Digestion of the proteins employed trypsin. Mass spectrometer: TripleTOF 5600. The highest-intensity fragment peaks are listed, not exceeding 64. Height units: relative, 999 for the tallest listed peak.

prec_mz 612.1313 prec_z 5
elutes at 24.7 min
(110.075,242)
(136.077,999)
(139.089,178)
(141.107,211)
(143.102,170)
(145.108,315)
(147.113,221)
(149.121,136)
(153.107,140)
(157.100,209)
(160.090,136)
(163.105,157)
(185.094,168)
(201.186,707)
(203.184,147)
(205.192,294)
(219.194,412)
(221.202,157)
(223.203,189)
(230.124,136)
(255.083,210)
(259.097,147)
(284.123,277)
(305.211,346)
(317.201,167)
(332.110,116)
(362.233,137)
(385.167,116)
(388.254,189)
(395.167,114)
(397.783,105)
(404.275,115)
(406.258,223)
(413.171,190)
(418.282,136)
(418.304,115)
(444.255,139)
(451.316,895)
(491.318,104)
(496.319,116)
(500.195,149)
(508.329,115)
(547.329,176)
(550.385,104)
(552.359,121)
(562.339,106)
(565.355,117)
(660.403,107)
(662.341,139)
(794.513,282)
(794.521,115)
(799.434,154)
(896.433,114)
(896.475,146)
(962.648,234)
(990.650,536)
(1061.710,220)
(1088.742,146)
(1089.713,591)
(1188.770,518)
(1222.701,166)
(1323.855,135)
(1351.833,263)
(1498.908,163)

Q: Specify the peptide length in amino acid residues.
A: 19 residues.

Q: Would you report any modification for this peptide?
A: Yes, the following: an iTRAQ 8-plex tag on the N-terminus, an iTRAQ 8-plex tag on K2, carbamidomethylation on C17 and an iTRAQ 8-plex tag on K19.

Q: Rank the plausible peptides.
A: (+304.21)-GK(+304.21)PVVVYFYPADESPSC(+57.02)TK(+304.21), probability 0.99

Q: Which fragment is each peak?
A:
mz,ion
451.316,y1
552.359,y2
799.434,y4
896.475,y5
362.233,b1
794.521,b2
990.650,b4
1089.713,b5
1188.770,b6
1351.833,b7
1498.908,b8
962.648,a4
1323.855,a7
284.123,internal-PAD
500.195,internal-PADES
136.077,imm. Y
305.211,whole tag